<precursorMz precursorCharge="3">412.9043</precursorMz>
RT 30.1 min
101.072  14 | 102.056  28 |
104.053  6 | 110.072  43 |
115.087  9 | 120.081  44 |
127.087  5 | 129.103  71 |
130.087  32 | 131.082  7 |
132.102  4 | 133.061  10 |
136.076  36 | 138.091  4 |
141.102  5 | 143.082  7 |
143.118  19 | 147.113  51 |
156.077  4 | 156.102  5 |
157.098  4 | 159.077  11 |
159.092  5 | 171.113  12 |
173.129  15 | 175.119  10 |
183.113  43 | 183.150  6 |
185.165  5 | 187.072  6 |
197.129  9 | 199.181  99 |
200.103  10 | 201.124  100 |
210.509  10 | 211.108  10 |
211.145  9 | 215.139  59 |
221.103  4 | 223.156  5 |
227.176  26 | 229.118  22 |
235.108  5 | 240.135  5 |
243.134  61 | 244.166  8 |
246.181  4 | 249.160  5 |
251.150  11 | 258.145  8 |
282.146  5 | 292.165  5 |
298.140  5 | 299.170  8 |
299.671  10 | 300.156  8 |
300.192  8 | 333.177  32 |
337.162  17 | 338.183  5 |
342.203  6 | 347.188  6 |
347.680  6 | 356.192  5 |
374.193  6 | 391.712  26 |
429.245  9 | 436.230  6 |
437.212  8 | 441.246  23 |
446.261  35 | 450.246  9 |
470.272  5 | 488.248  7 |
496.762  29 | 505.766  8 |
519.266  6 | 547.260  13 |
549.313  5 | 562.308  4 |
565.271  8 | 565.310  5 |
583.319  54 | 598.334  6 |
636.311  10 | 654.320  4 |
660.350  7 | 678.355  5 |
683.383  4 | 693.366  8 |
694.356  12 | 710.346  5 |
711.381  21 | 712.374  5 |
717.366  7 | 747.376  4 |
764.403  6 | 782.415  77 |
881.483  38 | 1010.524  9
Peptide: ILEVAQHLGEK (99%)
Elemental formula: C55H93N15O17; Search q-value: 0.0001; Termini: one end was not made by the enzyme
Fragment matches: 101.072 is immonium Q, 102.056 is immonium E, 110.072 is immonium H, 129.103 is y1-H2O, 130.087 is y1-NH3, 143.118 is int(VA-CO), 147.113 is y1, 159.077 is int(GE-CO), 171.113 is int(VA), 187.072 is int(GE), 199.181 is a2, 200.103 is int(AQ), 201.124 is int(EV-CO), 211.108 is int(EV-H2O), 215.139 is int(LE-CO), 223.156 is int(HL-CO), 227.176 is b2, 229.118 is int(EV), 243.134 is int(LE), 251.150 is int(HL), 258.145 is y2-H2O, 282.146 is int(EVA-H2O), 292.165 is y5^2, 299.170 is int(VAQ), 300.156 is int(EVA), 333.177 is y3, 337.162 is int(AQH), 342.203 is int(LEV), 347.188 is y6-H2O^2, 347.680 is y6-NH3^2, 356.192 is y6^2, 391.712 is y7^2, 436.230 is int(VAQH), 437.212 is int(HLGE), 441.246 is y8^2, 446.261 is y4, 450.246 is int(AQHL), 496.762 is y9-H2O^2, 505.766 is y9^2, 562.308 is y10^2, 565.310 is y5-H2O, 583.319 is y5, 693.366 is y6-H2O, 694.356 is y6-NH3, 711.381 is y6, 764.403 is y7-H2O, 782.415 is y7, 881.483 is y8, 1010.524 is y9

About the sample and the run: Species sampled: Actinia fragacea. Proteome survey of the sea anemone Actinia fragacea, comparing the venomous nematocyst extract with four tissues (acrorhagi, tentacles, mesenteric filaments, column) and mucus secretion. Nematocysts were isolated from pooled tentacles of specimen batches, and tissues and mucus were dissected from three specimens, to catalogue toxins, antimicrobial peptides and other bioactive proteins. The sample: extract: SDT buffer protein extract, trypsin digest. Protease: trypsin. For these measurements the instrument was Q Exactive HF and fragmentation was done by HCD.